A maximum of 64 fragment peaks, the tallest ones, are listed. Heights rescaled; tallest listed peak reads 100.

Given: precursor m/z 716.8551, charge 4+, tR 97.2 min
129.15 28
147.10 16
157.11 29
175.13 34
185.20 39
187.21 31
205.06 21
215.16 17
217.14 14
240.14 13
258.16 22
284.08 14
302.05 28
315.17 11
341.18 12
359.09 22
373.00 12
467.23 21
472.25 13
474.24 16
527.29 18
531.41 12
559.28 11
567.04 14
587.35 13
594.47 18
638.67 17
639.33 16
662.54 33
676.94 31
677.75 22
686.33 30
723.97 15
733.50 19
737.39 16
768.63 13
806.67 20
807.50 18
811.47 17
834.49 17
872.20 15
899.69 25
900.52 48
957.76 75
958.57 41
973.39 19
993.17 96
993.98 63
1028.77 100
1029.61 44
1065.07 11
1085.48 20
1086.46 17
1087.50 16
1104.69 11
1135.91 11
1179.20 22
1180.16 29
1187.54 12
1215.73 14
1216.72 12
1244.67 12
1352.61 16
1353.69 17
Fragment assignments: 1028.77 is y18++; 993.17 is y17++; 957.76 is y16++; 175.13 is y1; 662.54 is y17+++; 676.94 is y11++; 686.33 is y18+++; 157.11 is y1-H2O or b2-H2O; 258.16 is b3-H2O; 359.09 is b4-H2O; 1179.20 is y21++; 1085.48 is y19++; 973.39 is y8; 733.50 is y12++; 147.10 is a2; 474.24 is y4; 1352.61 is y11; 723.97 is y19+++; 1215.73 is y10; 587.35 is y5; 1216.72 is y10 13C; 1244.67 is y22++; 1135.91 is y20++
Putative peptide: SSTTMSTLAADGEFLHELEEKLEVAR (very high, 99%)
Theoretical neutral mass: 2863.3910 Da; Precursor mass error: +0.1 ppm; Intensity explained: 44%; Bond coverage: 14 of 25; Neutral mass: 2863.391 Da; Order taken from the database: S1-T4, D11-F14, E17-L18, E19-K21, E23-A25

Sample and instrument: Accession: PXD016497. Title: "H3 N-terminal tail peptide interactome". Sample: Xenopus laevis. Recorded for this sample: material: egg extract; extract: biotinylated H3.3 N-terminal tail peptide pull-down, streptavidin beads. Protease for the digest: trypsin. Setup: Orbitrap Fusion, HCD. Fragments were measured at unit resolution, so match them within 0.5 m/z.